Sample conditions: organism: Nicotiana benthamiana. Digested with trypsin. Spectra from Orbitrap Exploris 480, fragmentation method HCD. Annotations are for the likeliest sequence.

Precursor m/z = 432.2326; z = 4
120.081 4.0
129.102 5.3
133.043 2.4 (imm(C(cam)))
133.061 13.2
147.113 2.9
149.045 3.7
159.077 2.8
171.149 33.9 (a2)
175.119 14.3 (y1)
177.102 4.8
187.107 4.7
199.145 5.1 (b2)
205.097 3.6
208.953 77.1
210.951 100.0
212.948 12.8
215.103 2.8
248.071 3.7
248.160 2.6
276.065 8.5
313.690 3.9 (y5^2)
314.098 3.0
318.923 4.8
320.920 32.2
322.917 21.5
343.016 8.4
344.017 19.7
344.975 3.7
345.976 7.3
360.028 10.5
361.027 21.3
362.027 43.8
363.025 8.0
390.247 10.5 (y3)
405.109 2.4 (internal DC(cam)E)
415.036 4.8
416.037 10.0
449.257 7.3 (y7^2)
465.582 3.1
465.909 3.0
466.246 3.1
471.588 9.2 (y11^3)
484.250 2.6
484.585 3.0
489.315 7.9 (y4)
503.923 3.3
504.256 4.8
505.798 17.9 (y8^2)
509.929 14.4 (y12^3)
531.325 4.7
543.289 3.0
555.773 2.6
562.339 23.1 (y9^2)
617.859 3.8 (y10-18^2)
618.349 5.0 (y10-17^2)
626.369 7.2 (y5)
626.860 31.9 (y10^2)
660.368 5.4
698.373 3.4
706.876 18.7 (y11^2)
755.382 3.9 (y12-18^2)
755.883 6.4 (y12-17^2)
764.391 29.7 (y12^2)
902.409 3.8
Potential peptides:
- VVDC(cam)EIIRDHVSKR	99%
Precursor mass error: +1.2 ppm
Cleavages seen: 10 of 13
Observed mass: 1724.901 Da
Order not shown by the fragments: R8-D9, S12-K13